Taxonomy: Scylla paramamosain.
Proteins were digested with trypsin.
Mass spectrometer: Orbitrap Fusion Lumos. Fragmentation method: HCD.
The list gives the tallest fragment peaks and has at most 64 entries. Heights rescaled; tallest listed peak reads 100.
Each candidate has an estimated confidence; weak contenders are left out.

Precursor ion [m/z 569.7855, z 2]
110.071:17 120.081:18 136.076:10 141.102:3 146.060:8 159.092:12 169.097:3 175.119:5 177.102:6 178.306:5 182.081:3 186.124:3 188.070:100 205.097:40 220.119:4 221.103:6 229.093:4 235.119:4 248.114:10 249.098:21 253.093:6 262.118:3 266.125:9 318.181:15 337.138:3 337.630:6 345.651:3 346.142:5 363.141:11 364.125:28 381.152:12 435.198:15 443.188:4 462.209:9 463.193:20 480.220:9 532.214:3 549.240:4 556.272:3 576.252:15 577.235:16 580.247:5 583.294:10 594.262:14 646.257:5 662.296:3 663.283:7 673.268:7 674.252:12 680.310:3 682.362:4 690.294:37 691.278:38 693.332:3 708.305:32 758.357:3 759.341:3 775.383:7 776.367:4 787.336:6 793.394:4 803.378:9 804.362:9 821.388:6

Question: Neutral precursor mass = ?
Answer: Multiplying (m/z − 1.00728) by 2 gives a neutral mass of 1137.556 Da.

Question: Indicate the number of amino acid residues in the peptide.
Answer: It has 9 residues.

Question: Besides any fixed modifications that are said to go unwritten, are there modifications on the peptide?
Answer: No, nothing to report.

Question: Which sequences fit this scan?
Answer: QHDVNNILW - confident, 99%

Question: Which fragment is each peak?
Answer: y1 205.097, y2 318.181, b2 266.125, b3 381.152, b4 480.220, b5 594.262, b6 708.305, b7 821.388, b2-H2O 248.114, b2-NH3 249.098, b3-H2O 363.141, b3-NH3 364.125, b4-H2O 462.209, b4-NH3 463.193, b5-H2O 576.252, b5-NH3 577.235, b6-H2O 690.294, b6-NH3 691.278, b6-H2O^2 345.651, b6-NH3^2 346.142, b7-H2O 803.378, b7-NH3 804.362, a6 680.310, a7 793.394, internal NN 229.093, internal HD 253.093, internal DVNN 443.188, immonium H 110.071, immonium W 159.092

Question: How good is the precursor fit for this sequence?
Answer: We calculate m/z 569.7856, so the error is -0.2 ppm.

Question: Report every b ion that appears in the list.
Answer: b2, b3, b4, b5, b6 and b7.